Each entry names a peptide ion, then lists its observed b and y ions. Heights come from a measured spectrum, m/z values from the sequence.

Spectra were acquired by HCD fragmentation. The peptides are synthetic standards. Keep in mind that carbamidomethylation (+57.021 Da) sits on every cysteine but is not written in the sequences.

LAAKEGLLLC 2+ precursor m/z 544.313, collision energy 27
  179.048; 1000 = y1
  185.128; 165 = b2
  256.166; 18 = b3
  292.133; 455 = y2
  342.208; 4 = b7++
  384.261; 22 = b4
  398.750; 40 = b8++
  405.217; 47 = y3
  452.252; 12 = y8++
  455.292; 17 = b9++
  487.771; 10 = y9++
  513.303; 31 = b5
  570.325; 32 = b6
  575.322; 5 = y5
  683.409; 174 = b7
  704.365; 13 = y6
  796.493; 569 = b8
  832.460; 55 = y7
  903.497; 297 = y8
  909.577; 429 = b9
  974.534; 115 = y9

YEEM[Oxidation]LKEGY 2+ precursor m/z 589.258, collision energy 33
  182.081; 625 = y1
  239.103; 272 = y2
  293.113; 977 = b2
  368.145; 96 = y3
  378.683; 35 = y6++
  422.156; 222 = b3
  443.205; 38 = y7++
  496.240; 1000 = y4
  569.191; 110 = b4
  609.324; 631 = y5
  682.275; 50 = b5
  756.360; 285 = y6
  885.402; 521 = y7
  939.413; 29 = b7
  996.434; 164 = b8
  1014.445; 247 = y8

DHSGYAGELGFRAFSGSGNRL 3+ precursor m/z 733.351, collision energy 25
  132.102; 42 = y1
  253.093; 1000 = b2
  340.125; 224 = b3
  397.147; 51 = b4
  560.210; 87 = b5
  631.247; 52 = b6
  634.828; 57 = y12++
  690.353; 49 = y7
  691.370; 164 = y13++
  755.892; 15 = y14++
  784.402; 191 = y15++
  817.311; 25 = b8
  819.921; 270 = y16++
  837.421; 23 = y8
  901.453; 102 = y17++
  908.458; 24 = y9
  929.963; 470 = y18++
  973.479; 871 = y19++

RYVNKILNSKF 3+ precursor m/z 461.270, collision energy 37
  166.086; 401 = y1
  267.145; 56 = b4++
  294.181; 253 = y2
  320.172; 318 = b2
  331.193; 24 = b5++
  381.213; 188 = y3
  387.735; 261 = b6++
  419.240; 562 = b3
  444.277; 44 = b7++
  495.256; 176 = y4
  501.298; 11 = b8++
  533.283; 631 = b4
  544.814; 17 = b9++
  608.340; 230 = y5
  608.862; 12 = b10++
  661.378; 1000 = b5
  721.424; 41 = y6
  774.462; 108 = b6
  887.546; 44 = b7
  1001.589; 30 = b8
  1088.621; 8 = b9

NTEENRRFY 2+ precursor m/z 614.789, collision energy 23
  182.081; 162 = y1
  216.098; 222 = b2
  378.201; 1000 = y5++
  442.722; 653 = y6++
  450.718; 594 = b7++
  474.183; 147 = b4
  485.251; 163 = y3
  507.244; 148 = y7++
  524.252; 310 = b8++

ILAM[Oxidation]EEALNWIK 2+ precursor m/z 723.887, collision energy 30
  147.113; 300 = y1
  227.175; 1000 = b2
  260.197; 244 = y2
  298.213; 411 = b3
  445.248; 109 = b4
  446.276; 233 = y3
  560.319; 374 = y4
  574.291; 47 = b5
  575.284; 270 = y9++
  610.803; 208 = y10++
  667.345; 124 = y11++
  673.403; 278 = y5
  703.333; 51 = b6
  744.440; 468 = y6
  774.370; 80 = b7
  873.483; 467 = y7
  887.454; 30 = b8
  1001.497; 56 = b9
  1002.525; 928 = y8
  1149.561; 319 = y9
  1187.577; 39 = b10
  1220.598; 670 = y10
  1333.682; 70 = y11

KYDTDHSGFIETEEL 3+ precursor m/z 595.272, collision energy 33
  132.102; 1000 = y1
  261.145; 74 = y2
  292.166; 32 = b2
  380.667; 30 = b6++
  390.187; 12 = y3
  407.193; 49 = b3
  424.183; 41 = b7++
  452.693; 147 = b8++
  526.228; 613 = b9++
  582.770; 316 = b10++
  623.267; 63 = b5
  638.788; 49 = y11++
  647.291; 382 = b11++
  689.312; 275 = y12++
  697.815; 174 = b12++
  760.326; 77 = b6
  762.336; 99 = b13++
  826.857; 27 = b14++
  847.358; 30 = b7
  904.380; 46 = b8
  1051.448; 150 = b9
  1164.532; 89 = b10
  1293.575; 40 = b11

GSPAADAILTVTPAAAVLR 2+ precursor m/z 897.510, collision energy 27
  175.119; 19 = y1
  242.114; 9 = b3
  288.203; 16 = y2
  313.151; 34 = b4
  384.188; 78 = b5
  387.271; 21 = y3
  458.309; 24 = y4
  499.215; 46 = b6
  570.252; 201 = b7
  683.336; 364 = b8
  697.436; 376 = y7
  796.420; 185 = b9
  798.483; 704 = y8
  825.483; 164 = y17++
  897.552; 552 = y9
  996.536; 37 = b11
  998.599; 843 = y10
  1097.584; 41 = b12
  1111.683; 1000 = y11
  1224.767; 305 = y12
  1295.805; 118 = y13
  1410.832; 134 = y14
  1481.869; 43 = y15

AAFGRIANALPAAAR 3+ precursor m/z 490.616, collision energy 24
  143.081; 41 = b2
  175.119; 11 = y1
  243.145; 282 = y5++
  246.156; 3 = y2
  290.150; 5 = b3
  299.687; 15 = y6++
  317.193; 16 = y3
  344.200; 3 = b7++
  388.230; 32 = y4
  392.227; 2 = y8++
  401.222; 94 = b8++
  436.741; 241 = b9++
  485.283; 1000 = y5
  493.283; 21 = b10++
  503.272; 4 = b5
  541.809; 1 = b11++
  562.338; 2 = y11++
  577.327; 1 = b12++
  590.849; 53 = y12++
  598.367; 19 = y6
  616.357; 7 = b6
  664.383; 198 = y13++
  669.404; 9 = y7
  687.394; 17 = b7
  699.902; 13 = y14++
  783.447; 6 = y8
  801.437; 35 = b8
  872.474; 254 = b9
  985.558; 74 = b10

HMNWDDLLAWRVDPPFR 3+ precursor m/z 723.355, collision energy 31
  175.119; 34 = y1
  269.107; 214 = b2
  383.150; 25 = b3
  516.293; 1000 = y4
  569.229; 12 = b4
  572.307; 7 = y9++
  628.849; 5 = y10++
  631.320; 2 = y5
  684.256; 20 = b5
  685.391; 44 = y11++
  719.838; 12 = b11++
  730.388; 3 = y6
  742.904; 26 = y12++
  769.372; 3 = b12++
  799.283; 31 = b6
  800.418; 19 = y13++
  826.886; 431 = b13++
  875.412; 3 = b14++
  893.457; 41 = y14++
  912.367; 12 = b7
  950.479; 156 = y15++
  997.473; 7 = b16++
  1015.999; 80 = y16++
  1025.451; 10 = b8
  1096.488; 10 = b9

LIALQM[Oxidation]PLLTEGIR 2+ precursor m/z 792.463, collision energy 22
  175.119; 63 = y1
  227.175; 145 = b2
  288.203; 10 = y2
  298.213; 262 = b3
  345.224; 82 = y3
  411.297; 158 = b4
  474.267; 73 = y4
  523.289; 21 = y9++
  539.355; 182 = b5
  575.315; 245 = y5
  587.318; 167 = y10++
  643.860; 402 = y11++
  679.379; 757 = y12++
  686.391; 498 = b6
  688.399; 110 = y6
  735.921; 54 = y13++
  783.443; 136 = b7
  801.483; 12 = y7
  896.527; 77 = b8
  898.536; 1000 = y8
  1009.611; 107 = b9
  1045.571; 463 = y9
  1110.659; 33 = b10
  1173.630; 374 = y10
  1239.702; 26 = b11
  1286.714; 71 = y11
  1357.751; 104 = y12
  1409.807; 22 = b13

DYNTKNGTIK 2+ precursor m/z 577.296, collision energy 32
  147.113; 1000 = y1
  260.197; 127 = y2
  279.098; 485 = b2
  393.140; 123 = b3
  418.266; 357 = y4
  438.251; 223 = y8++
  494.188; 181 = b4
  532.309; 126 = y5